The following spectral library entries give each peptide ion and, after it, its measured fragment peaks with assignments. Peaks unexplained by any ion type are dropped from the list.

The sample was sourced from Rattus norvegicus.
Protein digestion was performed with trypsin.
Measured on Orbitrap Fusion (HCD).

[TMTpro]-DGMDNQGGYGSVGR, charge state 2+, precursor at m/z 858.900
994.4695=100 [y10]
1297.5583=89 [y13]
420.2411=40 [b1]
723.3298=32 [b4]
175.1188=23 [y1]
752.3680=18 [y8]
136.0755=15 [imm. Y]
977.4439=14 [y10-NH3]
475.2619=13 [y5]
1079.4742=12 [b8]
837.3725=11 [b5]
158.0922=11 [y1-NH3]
1109.4963=10 [y11]
215.1137=10 [y2-NH3]
232.1402=10 [y2]
695.3466=9 [y7]
880.4268=9 [y9]
608.3027=9 [b3]
477.2624=9 [b2]
850.3889=9 [parent-NH3²⁺]
305.2142=8 [tag ion]
331.2086=8 [y3]
965.4313=8 [b6]
849.8951=7 [parent-H2O²⁺]
418.2405=6 [y4]
638.3252=6 [y6]
Confidence: near certain